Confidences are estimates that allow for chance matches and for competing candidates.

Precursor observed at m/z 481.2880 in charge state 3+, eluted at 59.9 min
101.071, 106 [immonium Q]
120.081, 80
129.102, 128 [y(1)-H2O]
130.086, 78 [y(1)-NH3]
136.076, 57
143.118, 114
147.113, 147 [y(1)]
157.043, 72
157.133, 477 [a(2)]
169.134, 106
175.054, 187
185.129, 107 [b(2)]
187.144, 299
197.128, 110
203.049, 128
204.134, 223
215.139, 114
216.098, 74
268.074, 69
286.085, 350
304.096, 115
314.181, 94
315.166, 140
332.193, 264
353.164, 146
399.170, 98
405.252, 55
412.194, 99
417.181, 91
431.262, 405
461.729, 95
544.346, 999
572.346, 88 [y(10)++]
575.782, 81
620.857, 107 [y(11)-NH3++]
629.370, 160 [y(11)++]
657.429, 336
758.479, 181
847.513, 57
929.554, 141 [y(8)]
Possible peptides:
- AINTLNGLRLQTK | 90%
Mods: none | Elemental formula: C62H112N20O19 | Calculated mass: 1440.8413 Da | Precursor mass error: +0.6 ppm | Cleavages seen: 4 of 12 | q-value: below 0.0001 | Order taken from the database: A1-I2, T4-L5, N6-T12

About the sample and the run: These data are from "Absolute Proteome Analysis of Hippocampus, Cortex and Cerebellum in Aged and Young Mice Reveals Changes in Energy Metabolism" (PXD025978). Species sampled: Mus musculus. Experimental condition: strain: C57BL/10J; extract: SDS lysate, MED FASP LysC and trypsin digest. Digestion protease: trypsin. Instrument and fragmentation method: Q Exactive HF, HCD.